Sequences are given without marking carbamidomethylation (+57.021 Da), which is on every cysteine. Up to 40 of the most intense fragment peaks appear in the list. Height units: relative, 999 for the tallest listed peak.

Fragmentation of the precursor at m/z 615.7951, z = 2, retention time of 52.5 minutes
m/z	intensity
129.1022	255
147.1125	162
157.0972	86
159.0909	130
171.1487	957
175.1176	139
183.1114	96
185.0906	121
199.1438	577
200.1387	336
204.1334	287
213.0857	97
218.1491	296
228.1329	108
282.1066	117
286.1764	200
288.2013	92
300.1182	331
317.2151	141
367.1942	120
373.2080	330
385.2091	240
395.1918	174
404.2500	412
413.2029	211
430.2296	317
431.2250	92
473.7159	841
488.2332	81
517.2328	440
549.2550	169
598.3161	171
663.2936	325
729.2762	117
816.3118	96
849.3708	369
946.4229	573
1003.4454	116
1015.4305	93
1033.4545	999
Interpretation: NLEDDTLPEGK, 90%
Theoretical neutral mass: 1229.5776 Da
Mass error: -1.6 ppm
Cleavages seen: 4 of 10
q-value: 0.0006
Measured neutral mass: 1229.576 Da
Order taken from the database: N1-L2, E3-L7, P8-E9
Annotation: 147.1125 y1 | 204.1334 y2 | 430.2296 y4 | 1003.4454 y9 | 228.1329 b2 | 129.1022 y1-H2O | 413.2029 y4-NH3 | 200.1387 a2
Looks chimeric with: VVSPWNSEDAK (2+, m/z 616.30): 199.1438 b2 | 218.1491 y2 | 286.1764 b3 | 663.2936 y6 | 849.3708 y7 | 946.4229 y8 | 1033.4545 y9

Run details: The sample under study is from Cricetulus griseus. Conditions of this sample: strain: CHO-K1 (monoclonal antibody producing); material: cells; medium: SFM-II; treatment: temperature shift to 31 °C. Proteins were subjected to digestion with trypsin. The spectra come from Orbitrap Eclipse, and fragmentation was by HCD.